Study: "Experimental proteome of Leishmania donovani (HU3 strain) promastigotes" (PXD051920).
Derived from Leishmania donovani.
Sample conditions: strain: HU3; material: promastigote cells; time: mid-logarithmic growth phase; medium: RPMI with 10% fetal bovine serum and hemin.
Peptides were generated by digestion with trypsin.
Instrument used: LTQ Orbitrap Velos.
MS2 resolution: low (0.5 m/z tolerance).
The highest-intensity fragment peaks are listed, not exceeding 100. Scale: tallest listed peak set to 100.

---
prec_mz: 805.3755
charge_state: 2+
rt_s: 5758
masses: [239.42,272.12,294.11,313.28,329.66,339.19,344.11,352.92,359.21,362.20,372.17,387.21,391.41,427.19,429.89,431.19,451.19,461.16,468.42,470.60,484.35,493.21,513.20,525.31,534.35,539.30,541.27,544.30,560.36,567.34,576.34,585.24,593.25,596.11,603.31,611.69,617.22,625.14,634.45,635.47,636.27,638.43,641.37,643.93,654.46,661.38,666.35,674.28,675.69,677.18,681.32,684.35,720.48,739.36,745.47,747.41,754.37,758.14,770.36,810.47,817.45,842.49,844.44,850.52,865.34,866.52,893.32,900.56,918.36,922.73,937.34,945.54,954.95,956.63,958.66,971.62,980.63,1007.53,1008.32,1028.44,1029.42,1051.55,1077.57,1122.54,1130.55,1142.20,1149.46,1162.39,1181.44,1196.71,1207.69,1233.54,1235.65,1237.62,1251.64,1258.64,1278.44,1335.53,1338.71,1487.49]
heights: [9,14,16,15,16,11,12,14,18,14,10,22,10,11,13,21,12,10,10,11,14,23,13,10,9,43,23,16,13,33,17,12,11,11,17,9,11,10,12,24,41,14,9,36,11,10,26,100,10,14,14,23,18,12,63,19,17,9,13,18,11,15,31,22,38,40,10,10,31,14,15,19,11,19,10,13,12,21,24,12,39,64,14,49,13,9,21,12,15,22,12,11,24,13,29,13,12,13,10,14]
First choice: TDASLDYVADEAPSR
How sure: high, 99%
Other contenders: none found
Mods: none | Calculated mass: 1608.7267 Da | Error: +6.0 ppm | Intensity explained: 27% | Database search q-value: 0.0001 | Measured neutral mass: 1608.736 Da | Residues the ladder does not order: T1-S4, E11-A12, P13-R15
Ion assignments:
m/z 359.21: y3
m/z 674.28: y6
m/z 745.47: y7
m/z 844.44: y8
m/z 1007.53: y9
m/z 1122.54: y10
m/z 1235.65: y11
m/z 603.31: b6
m/z 865.34: b8
m/z 1051.55: b10
m/z 1251.64: b12
m/z 585.24: b6-H2O
m/z 918.36: b9-H2O
m/z 1233.54: b12-H2O